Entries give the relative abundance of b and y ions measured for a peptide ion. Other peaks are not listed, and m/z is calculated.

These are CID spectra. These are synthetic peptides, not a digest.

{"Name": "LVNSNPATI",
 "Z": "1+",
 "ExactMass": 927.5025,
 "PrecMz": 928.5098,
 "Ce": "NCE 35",
 "mz_values": [815.426, 797.415, 716.357, 696.367, 625.330, 602.314, 528.278, 515.282, 414.235, 401.239, 327.203],
 "intensity_values": [80, 1000, 170, 310, 40, 60, 490, 50, 20, 430, 40],
 "ann": ["y8+", "b8+", "y7+", "b7+", "b6+", "y6+", "b5+", "y5+", "b4+", "y4+", "b3+"]}

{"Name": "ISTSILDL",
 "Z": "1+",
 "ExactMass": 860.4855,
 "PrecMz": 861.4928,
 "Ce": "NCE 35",
 "mz_values": [748.409, 730.398, 661.377, 615.371, 560.329, 502.287, 473.297, 389.203, 360.213, 302.171, 247.129],
 "intensity_values": [70, 1000, 160, 450, 50, 580, 90, 120, 30, 30, 10],
 "ann": ["y7+", "b7+", "y6+", "b6+", "y5+", "b5+", "y4+", "b4+", "y3+", "b3+", "y2+"]}

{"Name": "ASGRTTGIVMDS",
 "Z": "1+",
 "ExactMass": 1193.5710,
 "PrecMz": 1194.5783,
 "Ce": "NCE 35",
 "mz_values": [1089.536, 1036.509, 974.509, 843.468],
 "intensity_values": [1000, 30, 30, 10],
 "ann": ["b11+", "y10+", "b10+", "b9+"]}